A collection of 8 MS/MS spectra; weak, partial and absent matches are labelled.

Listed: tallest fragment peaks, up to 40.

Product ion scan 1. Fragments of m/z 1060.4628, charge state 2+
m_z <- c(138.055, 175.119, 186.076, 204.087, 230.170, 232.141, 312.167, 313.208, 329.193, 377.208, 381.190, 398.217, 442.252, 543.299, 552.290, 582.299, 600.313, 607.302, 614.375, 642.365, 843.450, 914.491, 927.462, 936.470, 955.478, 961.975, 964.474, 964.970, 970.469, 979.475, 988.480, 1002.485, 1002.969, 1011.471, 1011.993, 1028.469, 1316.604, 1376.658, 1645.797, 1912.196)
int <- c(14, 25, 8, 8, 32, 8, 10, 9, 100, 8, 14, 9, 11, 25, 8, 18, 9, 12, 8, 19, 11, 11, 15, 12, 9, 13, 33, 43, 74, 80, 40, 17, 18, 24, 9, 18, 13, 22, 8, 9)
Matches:
* (tmt)-M(ox)ETVSNASSSSNPSS(ph)PGR (prob. 0.60)
* (tmt)-M(ox)ETVS(ph)NASSSSNPSSPGR (prob. 0.10)
* (tmt)-M(ox)ETVSNASSSS(ph)NPSSPGR (prob. 0.05)
* (tmt)-M(ox)ETVSNAS(ph)SSSNPSSPGR (prob. 0.05)
Explained peaks (best match): 175.119 y1, 230.170 tag ion, 232.141 y2, 312.167 y3-NH3, 329.193 y3, 377.208 b1, 398.217 y4-H3PO4, 442.252 b2-CH4SO, 543.299 b3-CH4SO, 582.299 y6-H3PO4, 607.302 b3, 642.365 b4-CH4SO, 1011.471 prec-H3PO4++, 1028.469 prec-CH4SO++, 1376.658 b12-CH4SO

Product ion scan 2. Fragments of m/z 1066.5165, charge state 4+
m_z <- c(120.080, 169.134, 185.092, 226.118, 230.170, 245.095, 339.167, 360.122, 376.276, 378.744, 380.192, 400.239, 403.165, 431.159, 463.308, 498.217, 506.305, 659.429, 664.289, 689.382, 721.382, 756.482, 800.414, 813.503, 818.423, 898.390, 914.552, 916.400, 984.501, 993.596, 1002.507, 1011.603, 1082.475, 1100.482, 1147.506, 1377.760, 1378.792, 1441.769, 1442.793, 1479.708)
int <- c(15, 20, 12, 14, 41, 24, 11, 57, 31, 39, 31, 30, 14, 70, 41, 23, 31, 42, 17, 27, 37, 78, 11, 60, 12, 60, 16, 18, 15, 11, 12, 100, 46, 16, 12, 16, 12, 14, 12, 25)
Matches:
* (tmt)-TS(ph)PSSFPSPGPQPSGPSWTATFDPVPM(ox)DAPTGPPVSK(tmt) (prob. 0.80)
* (tmt)-T(ph)SPSSFPSPGPQPSGPSWTATFDPVPM(ox)DAPTGPPVSK(tmt) (prob. 0.05)
From protein: Protein phosphatase 6, regulatory subunit 1 (Ppp6r1, A0ABK0LTU6) | Location: 719-755
Explained peaks (best match): 120.080 immonium F, 185.092 int PS, 226.118 int PQ, 230.170 tag ion, 245.095 int PM(ox), 339.167 int PSPG, 360.122 int PM(ox)D, 376.276 y1, 378.744 y5++, 380.192 int PGPQ, 400.239 b2-H3PO4, 431.159 int PM(ox)DA, 463.308 y2, 498.217 b2, 506.305 y8++, 659.429 y4, 664.289 b4-H2O, 689.382 y12-CH4SO++, 721.382 y12++, 756.482 y5, 813.503 y6, 818.423 b6-H3PO4, 898.390 b6-H2O, 914.552 y7, 916.400 b6, 993.596 y8-H2O, 1002.507 b8-H3PO4, 1011.603 y8, 1082.475 b8-H2O, 1100.482 b8, 1377.760 y12-CH4SO

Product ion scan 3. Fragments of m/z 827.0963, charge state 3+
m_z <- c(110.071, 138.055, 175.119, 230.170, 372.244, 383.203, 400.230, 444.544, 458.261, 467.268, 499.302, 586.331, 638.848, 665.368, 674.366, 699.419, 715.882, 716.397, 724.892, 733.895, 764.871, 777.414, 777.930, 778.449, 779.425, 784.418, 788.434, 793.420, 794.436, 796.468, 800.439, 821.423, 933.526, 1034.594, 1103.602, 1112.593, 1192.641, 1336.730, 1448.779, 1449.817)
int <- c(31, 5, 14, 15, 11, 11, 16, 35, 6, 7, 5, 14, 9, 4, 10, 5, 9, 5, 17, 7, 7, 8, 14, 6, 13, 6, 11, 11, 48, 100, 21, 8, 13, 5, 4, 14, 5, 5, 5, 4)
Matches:
* (tmt)-SK(tmt)S(ph)QSSGSSATHPISVPGAR (prob. 0.45)
* (tmt)-S(ph)K(tmt)SQSSGSSATHPISVPGAR (prob. 0.40)
From protein: Insulin receptor substrate 2 (Irs2, F1MAL5) | Location: 302-321
Explained peaks (best match): 110.071 immonium H, 175.119 y1, 230.170 tag ion, 372.244 b3-H3PO4++, 383.203 y4-NH3, 400.230 y4, 458.261 y9-H2O++, 467.268 y9++, 499.302 y5, 586.331 y6, 638.848 b9-H3PO4++, 674.366 b10-H3PO4++, 699.419 y7, 724.892 b11-H3PO4++, 764.871 b11-H2O++, 793.420 b12-H3PO4++, 794.436 prec-H3PO4+++, 796.468 y8, 821.423 prec-NH3+++, 933.526 y9, 1192.641 y12, 1448.779 b11-H3PO4

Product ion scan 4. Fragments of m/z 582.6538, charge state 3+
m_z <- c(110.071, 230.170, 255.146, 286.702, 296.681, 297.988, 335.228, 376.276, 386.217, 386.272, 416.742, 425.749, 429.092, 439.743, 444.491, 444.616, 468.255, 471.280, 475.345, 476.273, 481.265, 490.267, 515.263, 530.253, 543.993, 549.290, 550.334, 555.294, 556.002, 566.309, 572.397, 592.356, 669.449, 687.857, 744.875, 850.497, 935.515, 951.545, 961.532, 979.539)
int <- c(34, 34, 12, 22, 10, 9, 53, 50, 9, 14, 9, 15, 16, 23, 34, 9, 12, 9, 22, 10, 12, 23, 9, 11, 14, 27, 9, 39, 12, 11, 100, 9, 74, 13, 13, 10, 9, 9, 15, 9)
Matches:
* (tmt)-RHS(ph)GTGATPPVK(tmt) (prob. 0.95)
Modifications: a TMT 6/10/11-plex tag on the N-terminus, phosphorylation on S3 and a TMT 6/10/11-plex tag on K12 | Precursor error: +0.3 ppm
Explained peaks: 110.071 immonium H, 230.170 tag ion, 286.702 y3++, 296.681 b3-H3PO4++, 335.228 y4++, 376.276 y1, 386.272 b1, 439.743 b7-H3PO4++, 475.345 y2, 490.267 b8-H3PO4++, 530.253 b8-H2O++, 572.397 y3, 592.356 b3-H3PO4, 669.449 y4

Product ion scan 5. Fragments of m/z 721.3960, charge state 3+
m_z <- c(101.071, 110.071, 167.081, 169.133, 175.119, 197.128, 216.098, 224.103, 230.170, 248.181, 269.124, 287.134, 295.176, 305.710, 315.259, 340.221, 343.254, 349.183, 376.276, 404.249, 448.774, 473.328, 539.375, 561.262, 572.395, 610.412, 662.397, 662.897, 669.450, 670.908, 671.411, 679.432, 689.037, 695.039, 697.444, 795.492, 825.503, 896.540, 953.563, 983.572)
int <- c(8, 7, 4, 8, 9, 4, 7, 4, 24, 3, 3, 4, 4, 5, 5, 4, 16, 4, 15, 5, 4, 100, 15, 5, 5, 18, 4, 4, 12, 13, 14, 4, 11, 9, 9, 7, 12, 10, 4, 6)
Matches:
* (tmt)-LPVASQASQGTGS(ph)PVPK(tmt) (prob. 0.95)
Modifications: a TMT 6/10/11-plex tag on the N-terminus, phosphorylation on S13 and a TMT 6/10/11-plex tag on K17 | Precursor error: +5.2 ppm | From protein: YEATS domain-containing protein 2 (Yeats2, A6JSC0) | Location: 522-538
Explained peaks: 101.071 immonium Q, 169.133 int PV-CO, 197.128 int PV, 216.098 int SQ, 230.170 tag ion, 269.124 int ASQ-H2O, 287.134 int ASQ, 315.259 a1, 343.254 b1, 376.276 y1, 448.774 y7-H3PO4++, 473.328 y2, 539.375 b3, 572.395 y3, 610.412 b4, 669.450 y4, 679.432 b5-H2O, 697.444 b5, 795.492 y6-H3PO4, 825.503 b6, 896.540 b7, 953.563 y8-H3PO4, 983.572 b8

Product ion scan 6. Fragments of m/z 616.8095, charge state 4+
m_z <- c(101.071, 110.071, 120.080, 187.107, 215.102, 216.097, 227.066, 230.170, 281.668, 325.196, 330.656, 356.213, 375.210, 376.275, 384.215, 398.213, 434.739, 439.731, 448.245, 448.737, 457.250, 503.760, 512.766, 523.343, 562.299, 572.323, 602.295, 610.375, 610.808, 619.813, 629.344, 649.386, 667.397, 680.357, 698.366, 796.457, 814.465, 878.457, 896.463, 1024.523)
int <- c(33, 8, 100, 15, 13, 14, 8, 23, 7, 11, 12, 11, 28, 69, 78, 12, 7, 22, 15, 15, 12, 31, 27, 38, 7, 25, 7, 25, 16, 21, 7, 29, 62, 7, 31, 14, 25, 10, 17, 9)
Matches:
* (tmt)-LGGDGS(ph)PTQVDVSQFGSFK(tmt) (prob. 0.99)
Modifications: a TMT 6/10/11-plex tag on the N-terminus, phosphorylation on S6 and a TMT 6/10/11-plex tag on K19 | Precursor error: +0.0 ppm | From protein: Microtubule-associated protein 1B (Map1b, P15205) | Location: 1489-1507
Explained peaks: 101.071 immonium Q, 120.080 immonium F, 187.107 int VS, 215.102 int VD, 216.097 int SQ, 230.170 tag ion, 325.196 y4-H2O++, 376.275 y1, 523.343 y2, 572.323 b4, 610.375 y3, 629.344 b5, 649.386 y4-H2O, 667.397 y4, 698.366 b6-H3PO4, 796.457 y5-H2O, 814.465 y5, 896.463 b8-H3PO4, 1024.523 b9-H3PO4

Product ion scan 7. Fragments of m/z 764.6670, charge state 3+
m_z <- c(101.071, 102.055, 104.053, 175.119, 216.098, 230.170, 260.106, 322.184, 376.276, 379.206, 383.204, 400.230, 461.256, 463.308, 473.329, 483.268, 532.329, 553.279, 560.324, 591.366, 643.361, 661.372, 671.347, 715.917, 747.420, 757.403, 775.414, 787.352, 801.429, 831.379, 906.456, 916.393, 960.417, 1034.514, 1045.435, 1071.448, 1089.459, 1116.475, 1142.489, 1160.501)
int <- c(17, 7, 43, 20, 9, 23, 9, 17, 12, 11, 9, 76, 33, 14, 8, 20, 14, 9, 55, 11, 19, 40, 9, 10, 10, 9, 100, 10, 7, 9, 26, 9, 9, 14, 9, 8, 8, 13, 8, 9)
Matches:
* (tmt)-SGSVTNMQAEEC(cam)STT(ph)PQR (prob. 0.95)
Modifications: a TMT 6/10/11-plex tag on the N-terminus, carbamidomethylation on C12 and phosphorylation on T15 | Precursor error: +1.3 ppm | From protein: Serine/arginine repetitive matrix 2 (Srrm2, A0A8I6A2Y2) | Location: 826-843
Explained peaks: 101.071 immonium Q, 102.055 immonium E, 104.053 immonium M, 175.119 y1, 216.098 int TN, 230.170 tag ion, 260.106 int MQ, 383.204 y3-NH3, 400.230 y3, 461.256 b3, 483.268 y4-H3PO4, 532.329 a4, 560.324 b4, 643.361 b5-H2O, 661.372 b5, 671.347 y6-H3PO4, 747.420 a6, 757.403 b6-H2O, 775.414 b6, 831.379 y7-H3PO4, 906.456 b7, 960.417 y8-H3PO4, 1034.514 b8, 1089.459 y9-H3PO4, 1160.501 y10-H3PO4

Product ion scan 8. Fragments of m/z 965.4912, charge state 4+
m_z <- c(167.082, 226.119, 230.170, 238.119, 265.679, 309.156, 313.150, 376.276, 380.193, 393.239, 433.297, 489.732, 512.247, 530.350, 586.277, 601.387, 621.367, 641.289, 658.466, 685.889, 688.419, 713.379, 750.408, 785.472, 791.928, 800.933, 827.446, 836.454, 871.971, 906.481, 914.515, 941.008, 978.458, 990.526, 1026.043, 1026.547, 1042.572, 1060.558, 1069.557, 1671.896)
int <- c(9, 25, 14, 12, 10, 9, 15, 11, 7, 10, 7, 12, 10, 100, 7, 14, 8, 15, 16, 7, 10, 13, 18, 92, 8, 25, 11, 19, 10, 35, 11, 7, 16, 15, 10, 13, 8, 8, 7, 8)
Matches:
* (tmt)-AK(tmt)PAAQSEEETAAS(ph)PAASPTPQSAQEPSAPGK(tmt) (prob. 0.99)
Modifications: a TMT 6/10/11-plex tag on the N-terminus, a TMT 6/10/11-plex tag on K2, phosphorylation on S14 and a TMT 6/10/11-plex tag on K32 | Precursor error: +1.7 ppm | From protein: Eukaryotic translation initiation factor 3 subunit B (Eif3b, Q4G061) | Location: 62-93
Explained peaks: 226.119 int PQ, 230.170 tag ion, 265.679 y3++, 313.150 int PQS, 376.276 y1, 393.239 y6++, 433.297 y2, 512.247 int PQSAQ, 530.350 y3, 601.387 y4, 621.367 b8++, 641.289 int PQSAQE, 658.466 b2, 685.889 b9++, 688.419 y5, 713.379 y12++, 750.408 b10++, 785.472 y6, 791.928 b11-H2O++, 800.933 b11++, 827.446 b12-H2O++, 836.454 b12++, 871.971 b13++, 906.481 b14-H3PO4++, 914.515 y7, 990.526 b16-H3PO4++, 1026.043 b17-H3PO4++, 1026.547 b17-H3PO4++ M+1, 1042.572 y8, 1069.557 b18-H3PO4++, 1671.896 b12

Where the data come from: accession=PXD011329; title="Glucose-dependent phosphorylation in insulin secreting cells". The sample derives from Rattus norvegicus. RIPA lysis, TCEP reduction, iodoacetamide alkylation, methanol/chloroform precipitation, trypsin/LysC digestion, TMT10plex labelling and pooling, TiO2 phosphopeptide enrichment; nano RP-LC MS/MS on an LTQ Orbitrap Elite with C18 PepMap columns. The peptides result from digestion with trypsin. Instrument | LTQ Orbitrap Elite.